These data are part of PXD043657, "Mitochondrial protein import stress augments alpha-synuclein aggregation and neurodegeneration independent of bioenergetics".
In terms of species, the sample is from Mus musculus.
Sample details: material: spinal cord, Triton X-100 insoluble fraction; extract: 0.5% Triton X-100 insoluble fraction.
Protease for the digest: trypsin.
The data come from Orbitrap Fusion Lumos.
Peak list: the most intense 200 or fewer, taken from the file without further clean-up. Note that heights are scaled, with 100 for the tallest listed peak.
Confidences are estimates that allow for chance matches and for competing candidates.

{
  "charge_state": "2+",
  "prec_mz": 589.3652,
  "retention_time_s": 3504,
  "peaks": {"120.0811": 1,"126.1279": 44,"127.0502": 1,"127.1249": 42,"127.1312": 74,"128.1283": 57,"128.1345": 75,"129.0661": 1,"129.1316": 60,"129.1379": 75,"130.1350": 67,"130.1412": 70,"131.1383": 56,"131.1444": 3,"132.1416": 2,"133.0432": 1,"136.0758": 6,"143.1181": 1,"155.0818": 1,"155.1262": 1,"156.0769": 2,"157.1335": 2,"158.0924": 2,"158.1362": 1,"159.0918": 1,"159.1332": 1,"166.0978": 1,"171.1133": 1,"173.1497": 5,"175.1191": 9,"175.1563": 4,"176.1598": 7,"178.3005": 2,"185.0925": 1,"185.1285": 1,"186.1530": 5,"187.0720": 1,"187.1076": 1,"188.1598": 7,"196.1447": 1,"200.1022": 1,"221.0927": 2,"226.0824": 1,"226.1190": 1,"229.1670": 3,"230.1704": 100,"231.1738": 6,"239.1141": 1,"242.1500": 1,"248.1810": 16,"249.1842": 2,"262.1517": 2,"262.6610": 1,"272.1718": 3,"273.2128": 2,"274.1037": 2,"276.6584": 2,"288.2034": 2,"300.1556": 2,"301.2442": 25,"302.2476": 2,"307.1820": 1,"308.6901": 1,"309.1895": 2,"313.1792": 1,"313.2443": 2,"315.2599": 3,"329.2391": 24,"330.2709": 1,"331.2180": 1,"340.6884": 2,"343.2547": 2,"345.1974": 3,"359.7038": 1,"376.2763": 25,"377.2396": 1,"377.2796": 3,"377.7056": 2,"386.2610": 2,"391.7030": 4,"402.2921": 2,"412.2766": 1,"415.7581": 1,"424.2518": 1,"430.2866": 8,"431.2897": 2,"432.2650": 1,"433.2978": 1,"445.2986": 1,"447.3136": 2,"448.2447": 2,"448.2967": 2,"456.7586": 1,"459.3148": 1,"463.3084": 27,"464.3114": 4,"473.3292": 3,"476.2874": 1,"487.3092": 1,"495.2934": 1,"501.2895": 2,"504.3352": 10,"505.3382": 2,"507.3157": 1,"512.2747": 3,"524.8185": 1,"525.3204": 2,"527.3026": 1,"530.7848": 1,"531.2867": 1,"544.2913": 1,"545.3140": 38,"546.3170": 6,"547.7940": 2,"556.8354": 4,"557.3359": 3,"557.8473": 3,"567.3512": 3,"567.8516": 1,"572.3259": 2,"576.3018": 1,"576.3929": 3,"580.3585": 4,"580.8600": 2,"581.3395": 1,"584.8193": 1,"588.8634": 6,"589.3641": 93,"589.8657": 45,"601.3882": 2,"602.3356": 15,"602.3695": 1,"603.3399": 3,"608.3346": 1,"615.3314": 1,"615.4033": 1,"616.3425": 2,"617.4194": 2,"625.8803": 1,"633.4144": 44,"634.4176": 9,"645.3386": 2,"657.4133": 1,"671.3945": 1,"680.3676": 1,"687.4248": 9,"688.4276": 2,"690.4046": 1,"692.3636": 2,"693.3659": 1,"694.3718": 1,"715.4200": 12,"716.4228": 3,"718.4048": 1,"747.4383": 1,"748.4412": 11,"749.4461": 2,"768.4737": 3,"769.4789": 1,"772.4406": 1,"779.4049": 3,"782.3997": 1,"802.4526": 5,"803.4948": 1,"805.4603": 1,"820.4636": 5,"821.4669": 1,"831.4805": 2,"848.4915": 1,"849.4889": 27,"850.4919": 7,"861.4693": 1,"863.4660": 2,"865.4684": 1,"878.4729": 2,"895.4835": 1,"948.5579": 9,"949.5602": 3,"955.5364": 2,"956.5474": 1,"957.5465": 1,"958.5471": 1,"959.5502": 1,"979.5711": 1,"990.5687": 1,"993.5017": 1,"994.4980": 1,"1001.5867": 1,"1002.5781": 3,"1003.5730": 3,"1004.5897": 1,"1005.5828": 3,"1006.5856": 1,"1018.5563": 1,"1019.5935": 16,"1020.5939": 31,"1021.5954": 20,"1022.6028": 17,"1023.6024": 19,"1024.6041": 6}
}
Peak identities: 376.2763 (y1), 463.3084 (y2), 576.3929 (y3), 633.4144 (y4), 748.4412 (y5), 849.4889 (y6), 329.2391 (b1), 430.2866 (b2), 545.3140 (b3), 602.3356 (b4), 715.4200 (b5), 802.4526 (b6), 445.2986 (y2-H2O), 615.4033 (y4-H2O), 831.4805 (y6-H2O), 412.2766 (b2-H2O), 527.3026 (b3-H2O), 301.2442 (a1), 402.2921 (a2), 687.4248 (a5), 580.3585 (parent-H2O 2+), 589.3641 (parent 2+), 143.1181 (GI-CO internal), 171.1133 (GI internal), 274.1037 (TDG internal), 230.1704 (cleaved tag), 126.1279 (reporter ion), 127.1249 (reporter ion), 127.1312 (reporter ion), 128.1283 (reporter ion), 128.1345 (reporter ion), 129.1316 (reporter ion), 129.1379 (reporter ion), 130.1350 (reporter ion), 130.1412 (reporter ion), 131.1383 (reporter ion), 131.1444 (reporter ion), 132.1416 (reporter ion M+1), 231.1738 (cleaved tag M+1), 302.2476 (a1 M+1), 377.2796 (y1 M+1), 431.2897 (b2 M+1), 464.3114 (y2 M+1), 546.3170 (b3 M+1), 580.8600 (parent-H2O 2+ M+1), 589.8657 (parent 2+ M+1), 603.3399 (b4 M+1), 634.4176 (y4 M+1), 688.4276 (a5 M+1), 716.4228 (b5 M+1), 749.4461 (y5 M+1), 850.4919 (y6 M+1)
Peptide candidates:
- [TMT6plex]-VTDGISK[TMT6plex] [0.99]
Monoisotopic mass: 1176.7120 Da; Backbone bonds with an ion: 6 of 6; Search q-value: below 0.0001